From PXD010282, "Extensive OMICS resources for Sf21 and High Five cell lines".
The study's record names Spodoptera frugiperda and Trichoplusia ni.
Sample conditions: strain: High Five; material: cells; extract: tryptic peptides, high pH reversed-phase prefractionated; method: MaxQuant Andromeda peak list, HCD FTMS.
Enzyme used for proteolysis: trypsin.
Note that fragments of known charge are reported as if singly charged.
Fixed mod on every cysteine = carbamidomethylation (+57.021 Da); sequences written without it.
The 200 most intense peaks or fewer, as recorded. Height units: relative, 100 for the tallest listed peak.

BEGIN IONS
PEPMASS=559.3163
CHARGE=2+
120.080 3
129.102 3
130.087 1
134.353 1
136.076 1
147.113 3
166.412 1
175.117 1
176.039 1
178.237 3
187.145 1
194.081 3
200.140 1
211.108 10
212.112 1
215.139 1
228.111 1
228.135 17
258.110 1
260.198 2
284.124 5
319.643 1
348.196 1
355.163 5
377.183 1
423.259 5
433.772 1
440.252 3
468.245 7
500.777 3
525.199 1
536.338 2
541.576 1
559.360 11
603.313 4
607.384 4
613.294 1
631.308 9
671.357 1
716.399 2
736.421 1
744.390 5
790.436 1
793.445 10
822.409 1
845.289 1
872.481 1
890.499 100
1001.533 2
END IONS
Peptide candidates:
- VQPGEALYLK [firm, 99%]
Molecular formula: C52H84N12O15 | Calculated mass: 1116.6179 Da | Precursor error: +0.1 ppm | Cleavages seen: 8 of 9 | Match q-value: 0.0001 | Order not fixed by the main ion series: V1-Q2
Assigned peaks: 890.499 y8, 228.135 b2, 211.108 b2-NH3, 793.445 y7, 631.308 internal-PGEALY, 468.245 internal-PGEAL, 423.259 y3, 355.163 internal-PGEA, 284.124 internal-PGE, 607.384 y5, 500.777 y9-H2O++, 129.102 y1-H2O, 147.113 y1, 536.338 y4, 260.198 y2, 1001.533 y9-NH3, 136.076 immonium Y, 200.140 a2, 872.481 y8-H2O, 736.421 y6, 212.112 b2-NH3 isotope, 130.087 y1-NH3, 258.110 internal-GEA